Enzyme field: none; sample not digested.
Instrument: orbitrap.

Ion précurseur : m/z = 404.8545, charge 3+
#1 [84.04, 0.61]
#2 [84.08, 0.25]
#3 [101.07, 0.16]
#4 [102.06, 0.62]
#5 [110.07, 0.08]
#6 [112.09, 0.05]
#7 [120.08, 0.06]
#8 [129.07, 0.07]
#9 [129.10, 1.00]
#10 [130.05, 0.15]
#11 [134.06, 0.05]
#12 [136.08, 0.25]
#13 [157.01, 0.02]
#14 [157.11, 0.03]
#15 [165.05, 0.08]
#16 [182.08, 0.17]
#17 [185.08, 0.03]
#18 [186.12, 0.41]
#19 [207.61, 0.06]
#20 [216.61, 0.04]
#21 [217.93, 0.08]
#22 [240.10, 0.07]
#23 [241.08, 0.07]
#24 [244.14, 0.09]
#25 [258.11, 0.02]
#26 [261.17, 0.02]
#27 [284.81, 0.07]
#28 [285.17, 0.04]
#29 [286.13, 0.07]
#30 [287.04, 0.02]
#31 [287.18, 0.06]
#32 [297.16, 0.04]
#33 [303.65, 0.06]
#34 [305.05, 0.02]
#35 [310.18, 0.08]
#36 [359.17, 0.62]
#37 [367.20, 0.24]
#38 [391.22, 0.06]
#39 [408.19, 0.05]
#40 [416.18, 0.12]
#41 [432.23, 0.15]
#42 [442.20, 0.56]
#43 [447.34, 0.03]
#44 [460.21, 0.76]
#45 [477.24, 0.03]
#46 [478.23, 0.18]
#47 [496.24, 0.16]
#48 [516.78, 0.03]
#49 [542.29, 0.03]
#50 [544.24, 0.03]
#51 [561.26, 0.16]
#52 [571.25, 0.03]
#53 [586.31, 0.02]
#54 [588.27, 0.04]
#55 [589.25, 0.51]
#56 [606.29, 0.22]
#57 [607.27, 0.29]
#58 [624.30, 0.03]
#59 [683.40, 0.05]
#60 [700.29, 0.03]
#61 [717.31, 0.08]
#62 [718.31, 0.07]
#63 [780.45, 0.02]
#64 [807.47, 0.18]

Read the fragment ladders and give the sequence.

The neutral mass is 1211.542 Da for the 3+ precursor at m/z 404.8545.

y ladder, read from the C-terminal end, beginning with water plus a proton (19.018):
y1 182.08: +163.06 = Y
y2 310.18: +128.10 = K
y3 367.20: +57.02 = G
y4 496.24: +129.04 = E
y5 624.30: +128.06 = Q
From: last y ion; to: whole peptide (MH+); difference: 588.25 = a stretch that the mass alone does not identify

b ions read from the N-terminal end; the starting point is a proton (1.007):
b2 244.14: +243.13 = a gap, perhaps D + K, or R + S
b3 359.17: +115.03 = D
b4 460.21: +101.04 = T
b5 589.25: +129.04 = E
b6 717.31: +128.06 = Q

These singly charged ions give only part of the sequence: [243.13 Da]DTEQEGKY.

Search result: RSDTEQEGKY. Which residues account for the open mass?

243.13 = RS (calculated 243.133)
The peptide's calculated mass is 1211.542 Da.

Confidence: 0.99
Peak annotations: 84.04 [E-H2O immonium], 84.08 [K-NH3 immonium], 101.07 [Q immonium], 102.06 [E immonium], 112.09 [R-NH3 immonium], 136.08 [Y immonium], 182.08 [y1], 186.12 [int(GK)], 240.10 [int(EQ-H2O)], 244.14 [b2], 258.11 [int(EQ)], 286.13 [b5-H2O 2+], 303.65 [y5-H2O 2+], 310.18 [y2], 359.17 [b3], 367.20 [y3], 442.20 [b4-H2O], 460.21 [b4], 478.23 [y4-H2O], 496.24 [y4], 561.26 [a5], 571.25 [b5-H2O], 589.25 [b5], 606.29 [y5-H2O], 607.27 [y5-NH3], 624.30 [y5], 700.29 [b6-NH3], 717.31 [b6]